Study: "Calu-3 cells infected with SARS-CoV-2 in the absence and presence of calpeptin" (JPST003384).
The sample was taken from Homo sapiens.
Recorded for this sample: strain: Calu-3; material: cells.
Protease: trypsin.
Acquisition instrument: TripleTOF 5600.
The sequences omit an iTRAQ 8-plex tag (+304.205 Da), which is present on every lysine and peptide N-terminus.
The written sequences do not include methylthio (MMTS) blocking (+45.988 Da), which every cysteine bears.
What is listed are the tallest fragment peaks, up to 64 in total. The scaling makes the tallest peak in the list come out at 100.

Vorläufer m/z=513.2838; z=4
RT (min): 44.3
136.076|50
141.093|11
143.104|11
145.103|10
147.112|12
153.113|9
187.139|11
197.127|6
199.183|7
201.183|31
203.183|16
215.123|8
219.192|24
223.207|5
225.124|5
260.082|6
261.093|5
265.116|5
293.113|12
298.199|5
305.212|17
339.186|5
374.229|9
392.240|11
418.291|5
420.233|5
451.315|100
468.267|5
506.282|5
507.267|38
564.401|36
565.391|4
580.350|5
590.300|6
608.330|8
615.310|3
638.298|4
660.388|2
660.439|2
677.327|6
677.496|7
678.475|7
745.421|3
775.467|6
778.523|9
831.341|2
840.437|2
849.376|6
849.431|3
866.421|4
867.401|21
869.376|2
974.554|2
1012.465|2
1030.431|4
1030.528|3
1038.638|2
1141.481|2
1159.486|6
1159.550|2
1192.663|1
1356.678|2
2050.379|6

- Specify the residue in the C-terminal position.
  Lysine, written K.

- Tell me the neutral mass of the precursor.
  Subtract 1.00728 from the m/z and multiply the result by 4: 2049.106 Da.

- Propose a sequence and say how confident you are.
  1) SDTSGDYEITLLK | 99%

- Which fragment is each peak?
  451.315 y1+, 136.076 immonium Y, 507.267 b2+, 564.401 y2+, 867.401 b6+, 305.212 tag ion, 293.113 int(YE), 392.240 b1+, 778.523 y4+, 608.330 b3+, 677.496 y3+, 849.376 b6-H2O+, 677.327 b4-H2O+, 590.300 b3-H2O+, 1159.486 b8+, 265.116 int(YE-CO), 1012.465 b7-H2O+, 1141.481 b8-H2O+

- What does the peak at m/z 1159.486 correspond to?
  m/z 1159.486, ion b8+, the first 8 residues (SDTSGDYE), charge 1+.

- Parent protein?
  Annexin A3 (ANXA3, P12429), residues 305 to 317.